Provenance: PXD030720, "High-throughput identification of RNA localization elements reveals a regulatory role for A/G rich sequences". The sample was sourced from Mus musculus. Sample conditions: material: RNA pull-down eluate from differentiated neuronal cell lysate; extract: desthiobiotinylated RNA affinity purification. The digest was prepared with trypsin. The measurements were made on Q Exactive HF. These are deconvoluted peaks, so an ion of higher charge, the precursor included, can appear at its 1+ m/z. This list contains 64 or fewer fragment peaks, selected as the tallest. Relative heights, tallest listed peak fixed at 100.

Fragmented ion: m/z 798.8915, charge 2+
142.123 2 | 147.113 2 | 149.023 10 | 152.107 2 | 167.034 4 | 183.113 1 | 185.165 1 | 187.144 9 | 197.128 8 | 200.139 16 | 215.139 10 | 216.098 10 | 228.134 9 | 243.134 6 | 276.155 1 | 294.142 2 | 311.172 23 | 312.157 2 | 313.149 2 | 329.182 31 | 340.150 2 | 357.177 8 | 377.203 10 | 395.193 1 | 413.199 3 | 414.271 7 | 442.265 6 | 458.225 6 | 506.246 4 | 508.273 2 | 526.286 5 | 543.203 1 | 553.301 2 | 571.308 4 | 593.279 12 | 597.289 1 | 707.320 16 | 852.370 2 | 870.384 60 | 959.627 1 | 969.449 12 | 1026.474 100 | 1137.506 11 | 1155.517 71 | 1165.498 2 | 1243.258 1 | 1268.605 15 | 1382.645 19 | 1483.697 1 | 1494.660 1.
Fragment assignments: {"y9+": 1026.47, "y10+": 1155.52, "y7+": 870.38, "b3+": 329.18, "b3-H2O+": 311.17, "y12+": 1382.65, "y6+": 707.32, "internal-NL-CO": 200.14, "y11+": 1268.61, "y8+": 969.45, "y5+": 593.28, "y10-H2O+": 1137.51, "y3+": 377.20, "internal-TN": 216.10, "b2+": 215.14, "internal-NL": 228.13, "a2+": 187.14, "internal-NLE": 357.18, "b2-H2O+": 197.13, "a4+": 414.27, "b4+": 442.27, "internal-LE": 243.13, "internal-TNLE": 458.23, "b5+": 571.31, "y4+": 506.25, "y7-H2O+": 852.37, "b3-NH3+": 312.16, "b5-H2O+": 553.30, "y1+": 147.11, "y13+": 1483.70, "y2+": 276.16}
Best hit: LTNLEGVYNSETEK
Estimated probability: 0.99
Next best: none found
Mods: none | Formula: C68H109N17O27 | Intensity explained: 92% | Cleavages seen: 13 of 13 | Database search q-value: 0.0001 | Protein: Unconventional myosin-Va (Myo5a, Q99104) | Residues: 950-963 | Protein's organism: Mus musculus | Order not shown by the fragments: none